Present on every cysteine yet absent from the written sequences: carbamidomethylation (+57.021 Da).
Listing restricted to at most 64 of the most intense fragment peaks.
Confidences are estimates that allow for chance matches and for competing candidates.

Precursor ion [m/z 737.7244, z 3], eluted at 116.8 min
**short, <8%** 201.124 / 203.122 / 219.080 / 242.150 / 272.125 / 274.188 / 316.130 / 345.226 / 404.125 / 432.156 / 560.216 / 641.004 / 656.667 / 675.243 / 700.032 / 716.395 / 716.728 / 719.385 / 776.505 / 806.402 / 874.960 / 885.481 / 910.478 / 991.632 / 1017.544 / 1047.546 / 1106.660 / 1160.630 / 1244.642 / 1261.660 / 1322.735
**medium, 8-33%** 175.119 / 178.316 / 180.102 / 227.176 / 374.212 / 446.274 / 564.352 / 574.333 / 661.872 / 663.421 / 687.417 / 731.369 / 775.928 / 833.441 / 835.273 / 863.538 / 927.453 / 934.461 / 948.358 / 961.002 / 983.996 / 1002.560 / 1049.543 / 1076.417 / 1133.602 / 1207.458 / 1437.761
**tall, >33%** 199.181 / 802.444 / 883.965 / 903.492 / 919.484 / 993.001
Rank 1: ILM(ox)ATDLDSEDKSLVYIIR
Estimated confidence: 0.99
Theoretical neutral mass: 2210.1504 Da
Mass error: +0.4 ppm
Bonds covered: 15 of 18
Protein match: FRAS1-related extracellular matrix protein 2 (FREM2, Q5SZK8)
Position in protein: 1326-1344
Protein's organism: Homo sapiens
Measured neutral mass: 2210.151 Da
Identified fragments:
mz,ion
919.484,y16 2+
993.001,y17 2+
883.965,y15 2+
199.181,a2
961.002,y17-CH4SO 2+
227.176,b2
833.441,y14 2+
983.996,y17-H2O 2+
863.538,y7
175.119,y1
564.352,y4
775.928,y13 2+
374.212,b3
663.421,y5
1049.543,y18 2+
1437.761,y12
661.872,y11 2+
1322.735,y11
991.632,y8
1106.660,y9
700.032,y18 3+
716.728,precursor-CH4SO 3+ isotope
219.080,int M(ox)A
910.478,y16-H2O 2+
776.505,y6
719.385,y12 2+
1017.544,y18-CH4SO 2+
874.960,y15-H2O 2+
201.124,int SL
716.395,precursor-CH4SO 3+

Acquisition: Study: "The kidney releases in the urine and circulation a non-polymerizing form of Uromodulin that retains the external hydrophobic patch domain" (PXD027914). organism=Homo sapiens. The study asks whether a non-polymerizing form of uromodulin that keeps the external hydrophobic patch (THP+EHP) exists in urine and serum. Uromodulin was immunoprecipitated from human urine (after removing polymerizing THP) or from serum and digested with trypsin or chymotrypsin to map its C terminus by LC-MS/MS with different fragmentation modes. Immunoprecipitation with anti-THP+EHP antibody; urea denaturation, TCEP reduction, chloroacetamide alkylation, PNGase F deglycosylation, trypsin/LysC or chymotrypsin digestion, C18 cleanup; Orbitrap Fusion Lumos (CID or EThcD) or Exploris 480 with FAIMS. Conditions of this sample: method: Orbitrap Fusion Lumos, trypsin digest, EThcD. The protease here was trypsin. Which fragmentation method? HCD.